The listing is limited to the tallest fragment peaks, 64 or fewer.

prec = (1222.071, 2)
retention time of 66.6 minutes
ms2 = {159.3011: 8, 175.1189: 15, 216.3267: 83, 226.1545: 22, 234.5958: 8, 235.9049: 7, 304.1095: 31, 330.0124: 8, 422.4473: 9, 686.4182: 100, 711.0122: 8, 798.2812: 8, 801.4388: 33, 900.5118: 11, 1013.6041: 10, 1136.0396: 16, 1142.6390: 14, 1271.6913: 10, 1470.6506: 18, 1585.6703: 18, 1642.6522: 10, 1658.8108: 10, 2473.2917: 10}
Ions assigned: 175.1189 (y1), 686.4182 (y6), 801.4388 (y7), 900.5118 (y8), 1013.6041 (y9), 1142.6390 (y10), 1271.6913 (y11), 1658.8108 (y14), 1136.0396 (y19++), 226.1545 (int. PK)
Peptide: GDPKEEEEEEEELVDPLTTVR - fairly high, 90%
Mods: none
Molecular formula: C102H163N25O44
Monoisotopic mass: 2442.1286 Da
Matched intensity: 52%
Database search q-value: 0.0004
Observed mass: 2442.127 Da

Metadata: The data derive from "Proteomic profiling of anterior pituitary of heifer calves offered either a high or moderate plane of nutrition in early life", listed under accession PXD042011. Taxonomy: Bos taurus. Sample conditions: material: anterior pituitary; treatment: high plane of nutrition; time: 21 weeks of age. Protein cleavage by trypsin. Instrument used: Q Exactive HF. Fragmentation used: HCD.